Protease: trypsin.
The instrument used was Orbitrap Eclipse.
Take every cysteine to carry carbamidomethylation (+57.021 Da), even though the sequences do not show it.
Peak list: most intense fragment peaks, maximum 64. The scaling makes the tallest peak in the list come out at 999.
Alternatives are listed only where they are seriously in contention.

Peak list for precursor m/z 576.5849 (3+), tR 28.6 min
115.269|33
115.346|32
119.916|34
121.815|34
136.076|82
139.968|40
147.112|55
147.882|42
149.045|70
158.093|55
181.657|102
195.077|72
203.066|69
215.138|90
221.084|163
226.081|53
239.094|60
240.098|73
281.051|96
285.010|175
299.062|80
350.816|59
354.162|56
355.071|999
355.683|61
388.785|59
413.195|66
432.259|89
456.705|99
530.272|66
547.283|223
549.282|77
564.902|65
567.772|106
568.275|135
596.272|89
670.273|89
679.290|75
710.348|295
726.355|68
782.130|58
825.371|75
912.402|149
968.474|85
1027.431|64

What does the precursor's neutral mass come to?
By the relation M = (m/z − 1.00728) × 3, M is 1726.733 Da.

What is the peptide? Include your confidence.
* QEIENSDSDYDREK: 99%

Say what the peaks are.
710.348 = y5, 547.283 = y4, 912.402 = y7, 456.705 = y7++, 670.273 = y11-H2O++, 596.272 = b5-H2O, 432.259 = y3, 136.076 = imm(Y), 679.290 = y11++, 825.371 = y6, 240.098 = b2-H2O, 413.195 = y6++, 1027.431 = y8, 355.683 = y5++, 354.162 = b3-NH3, 147.112 = y1

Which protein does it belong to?
Chaperonin GroEL 2 (groEL2, P9WPE7), residues 349 to 362.

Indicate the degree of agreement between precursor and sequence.
Since the calculated m/z is 576.5833, the error works out to +2.7 ppm.